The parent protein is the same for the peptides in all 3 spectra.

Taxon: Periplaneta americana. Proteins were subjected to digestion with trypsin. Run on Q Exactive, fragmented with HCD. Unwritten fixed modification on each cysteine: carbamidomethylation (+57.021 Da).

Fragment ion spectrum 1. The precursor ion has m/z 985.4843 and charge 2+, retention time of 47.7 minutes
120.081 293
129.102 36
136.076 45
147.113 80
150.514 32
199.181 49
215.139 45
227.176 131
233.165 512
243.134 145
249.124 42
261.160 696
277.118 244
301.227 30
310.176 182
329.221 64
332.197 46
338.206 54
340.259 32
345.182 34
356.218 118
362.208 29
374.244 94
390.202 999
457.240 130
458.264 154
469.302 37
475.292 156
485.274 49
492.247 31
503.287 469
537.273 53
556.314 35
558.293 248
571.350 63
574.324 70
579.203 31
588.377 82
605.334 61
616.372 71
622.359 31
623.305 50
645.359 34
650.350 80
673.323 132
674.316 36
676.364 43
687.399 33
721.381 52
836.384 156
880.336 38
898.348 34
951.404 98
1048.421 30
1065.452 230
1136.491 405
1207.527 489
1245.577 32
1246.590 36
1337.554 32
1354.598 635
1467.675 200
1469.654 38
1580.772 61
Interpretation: LFELLFAANDYDTFYK 0.99
Peak labels: 147.113 = y1, 310.176 = y2, 457.240 = y3, 558.293 = y4, 673.323 = y5, 836.384 = y6, 951.404 = y7, 1065.452 = y8, 1136.491 = y9, 1207.527 = y10, 1354.598 = y11, 1467.675 = y12, 1580.772 = y13, 261.160 = b2, 390.202 = b3, 503.287 = b4, 616.372 = b5, 129.102 = y1-H2O, 1048.421 = y8-NH3, 485.274 = b4-H2O, 233.165 = a2, 362.208 = a3, 475.292 = a4, 588.377 = a5, 199.181 = internal-LL-CO, 215.139 = internal-EL-CO, 227.176 = internal-LL, 243.134 = internal-EL, 249.124 = internal-TF, 277.118 = internal-FE, 332.197 = internal-LFA, 338.206 = internal-ELL-H2O, 356.218 = internal-ELL, 374.244 = internal-LLF, 120.081 = imm F, 136.076 = imm Y

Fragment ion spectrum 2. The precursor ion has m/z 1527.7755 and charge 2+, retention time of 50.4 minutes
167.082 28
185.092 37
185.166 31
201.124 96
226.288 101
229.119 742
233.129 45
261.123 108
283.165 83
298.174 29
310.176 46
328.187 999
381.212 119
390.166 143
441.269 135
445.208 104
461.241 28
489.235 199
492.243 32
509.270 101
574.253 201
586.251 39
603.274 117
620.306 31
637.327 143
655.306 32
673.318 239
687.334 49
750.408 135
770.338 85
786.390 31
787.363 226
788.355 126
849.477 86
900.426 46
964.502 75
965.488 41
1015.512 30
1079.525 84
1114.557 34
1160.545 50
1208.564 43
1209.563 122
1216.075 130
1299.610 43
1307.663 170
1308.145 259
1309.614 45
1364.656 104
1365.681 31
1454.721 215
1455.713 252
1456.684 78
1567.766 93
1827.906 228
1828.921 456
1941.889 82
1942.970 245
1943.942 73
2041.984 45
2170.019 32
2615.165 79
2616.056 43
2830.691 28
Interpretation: DLVLPSPYEVNPYLFVEDDVIQQAYK 0.99
Peak labels: 310.176 = y2, 381.212 = y3, 509.270 = y4, 637.327 = y5, 750.408 = y6, 849.477 = y7, 964.502 = y8, 1079.525 = y9, 1208.564 = y10, 1307.663 = y11, 1454.721 = y12, 1827.906 = y15, 229.119 = b2, 328.187 = b3, 441.269 = b4, 492.243 = y4-NH3, 620.306 = y5-NH3, 1828.921 = b16-H2O, 201.124 = a2, 167.082 = internal-PS-H2O, 185.092 = internal-PS, 233.129 = internal-PY-CO, 261.123 = internal-PY, 298.174 = internal-LPS, 390.166 = internal-PYE, 445.208 = internal-PSPY, 489.235 = internal-PYEV, 603.274 = internal-PYEVN, 673.318 = internal-PSPYEV, 1455.713 = y12 M+1

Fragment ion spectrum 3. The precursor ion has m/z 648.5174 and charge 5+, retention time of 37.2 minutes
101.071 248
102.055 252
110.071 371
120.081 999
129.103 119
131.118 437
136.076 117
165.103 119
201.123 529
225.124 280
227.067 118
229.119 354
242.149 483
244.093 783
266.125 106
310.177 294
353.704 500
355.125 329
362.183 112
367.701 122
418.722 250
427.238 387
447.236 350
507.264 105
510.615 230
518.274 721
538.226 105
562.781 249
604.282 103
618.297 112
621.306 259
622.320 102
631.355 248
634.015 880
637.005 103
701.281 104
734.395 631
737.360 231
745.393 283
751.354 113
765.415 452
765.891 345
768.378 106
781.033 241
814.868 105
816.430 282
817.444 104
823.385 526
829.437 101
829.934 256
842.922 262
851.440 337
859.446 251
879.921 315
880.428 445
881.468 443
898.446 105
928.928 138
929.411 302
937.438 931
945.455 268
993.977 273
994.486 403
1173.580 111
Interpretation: LQQHNLFQDQIDIGDHYDIEANIAHYK 0.99
Peak labels: 310.177 = y2, 447.236 = y3, 518.274 = y4, 631.355 = y5, 745.393 = y6, 816.430 = y7, 1173.580 = y10, 737.360 = y12^2, 823.385 = y14^2, 879.921 = y15^2, 937.438 = y16^2, 993.977 = y17^2, 242.149 = b2, 507.264 = b4, 621.306 = b5, 734.395 = b6, 367.701 = b6^2, 881.468 = b7, 562.781 = b9^2, 129.103 = y1-H2O, 814.868 = y14-NH3^2, 928.928 = y16-NH3^2, 225.124 = b2-NH3, 604.282 = b5-NH3, 618.297 = b10-NH3^2, 201.123 = internal-ID-CO, 229.119 = internal-ID, 244.093 = internal-QD, 266.125 = internal-QH, 101.071 = imm Q, 102.055 = imm E, 110.071 = imm H, 120.081 = imm F, 136.076 = imm Y, 880.428 = y15^2 M+1, 994.486 = y17^2 M+1

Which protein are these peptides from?
Allergen Cr-PI (ANN_14360, A0ABQ8SW39).

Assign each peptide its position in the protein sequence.
LQQHNLFQDQIDIGDHYDIEANIAHYK (23-49), LFELLFAANDYDTFYK (86-101), DLVLPSPYEVNPYLFVEDDVIQQAYK (131-156).

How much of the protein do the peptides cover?
Coverage by residue: 69 of 664 (10%).